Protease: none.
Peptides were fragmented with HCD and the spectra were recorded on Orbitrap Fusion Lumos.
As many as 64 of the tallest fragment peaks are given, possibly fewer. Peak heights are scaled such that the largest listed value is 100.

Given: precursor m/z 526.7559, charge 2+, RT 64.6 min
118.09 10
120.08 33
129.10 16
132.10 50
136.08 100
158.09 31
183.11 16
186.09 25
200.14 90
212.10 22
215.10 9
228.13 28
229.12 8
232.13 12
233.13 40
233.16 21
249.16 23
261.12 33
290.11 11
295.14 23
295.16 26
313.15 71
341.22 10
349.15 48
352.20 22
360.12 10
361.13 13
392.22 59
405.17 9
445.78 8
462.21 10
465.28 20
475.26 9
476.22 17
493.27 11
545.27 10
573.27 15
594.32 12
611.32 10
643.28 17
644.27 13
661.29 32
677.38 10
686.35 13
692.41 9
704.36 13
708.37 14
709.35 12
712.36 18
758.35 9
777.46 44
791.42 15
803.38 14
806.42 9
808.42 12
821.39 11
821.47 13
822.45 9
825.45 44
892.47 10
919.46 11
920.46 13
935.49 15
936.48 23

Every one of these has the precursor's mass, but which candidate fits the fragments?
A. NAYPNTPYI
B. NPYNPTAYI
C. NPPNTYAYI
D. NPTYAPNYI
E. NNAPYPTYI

A: NAYPNTPYI. How many b and y ions match? 9 for A, 4 for B, 4 for C, 6 for D and 4 for E.

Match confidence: secure
Peak labels: {"y1": 132.10, "Imm-Y": 136.08, "a2": 158.09, "b2": 186.09, "int PNT-H2O": 295.14, "y2": 295.16, "int PNT": 313.15, "b3": 349.15, "y3": 392.22, "y4-H2O": 475.26, "y4": 493.27, "int PNTPY": 573.27, "b6-H2O": 643.28, "b6-NH3": 644.27, "b6": 661.29, "y6-H2O": 686.35, "y6": 704.36, "b7": 758.35}
Likely interfering peptide: NLLTHIENV (2+, m/z 526.79): y1 118.09, b2 228.13, y2 232.13, b3 341.22, y5 611.32, b6 692.41, y6 712.36, y7 825.45, b8 935.49